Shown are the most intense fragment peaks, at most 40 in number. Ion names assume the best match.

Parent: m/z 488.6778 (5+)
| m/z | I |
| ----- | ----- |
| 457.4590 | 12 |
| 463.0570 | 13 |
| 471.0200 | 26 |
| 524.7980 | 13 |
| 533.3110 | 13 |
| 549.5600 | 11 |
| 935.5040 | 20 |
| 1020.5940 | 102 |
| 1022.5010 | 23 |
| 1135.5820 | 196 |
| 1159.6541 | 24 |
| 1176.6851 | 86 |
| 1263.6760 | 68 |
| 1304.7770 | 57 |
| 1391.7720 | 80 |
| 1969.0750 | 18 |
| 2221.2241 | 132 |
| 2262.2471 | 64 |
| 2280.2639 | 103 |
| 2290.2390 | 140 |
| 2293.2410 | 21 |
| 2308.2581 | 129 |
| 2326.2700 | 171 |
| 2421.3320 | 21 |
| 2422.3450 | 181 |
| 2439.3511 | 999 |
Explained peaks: y9 at 1135.5820, y10 +K at 1263.6760, y11 +K at 1391.7720, y16 at 1969.0750, y18^5 +KW at 457.4590, b7 at 935.5040, b8++ +I at 524.7980, b9 +K at 1176.6851, b10 +K at 1304.7770, b17 at 2221.2241, b18 +S at 2308.2581, b9-NH3 at 1159.6541, b18-H2O at 2290.2390, a18 at 2280.2639, p at 2439.3511
Possible sequences:
#1 RKWHRNGIKKPRSQRYESL - 90%
Modified residues: none
Chemical formula: C107H175N39O27
Intensity explained: 76%
Bond coverage: 8 of 18
Taxon: Homo sapiens
Measured neutral mass: 2438.353 Da

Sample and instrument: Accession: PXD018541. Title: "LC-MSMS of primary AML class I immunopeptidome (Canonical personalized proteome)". This sample is of Homo sapiens origin. Experimental condition: material: leukemic blasts; clinical group: acute myeloid leukemia; extract: MHC class I peptides. Protease: none. What were the spectra measured on? Q Exactive HF.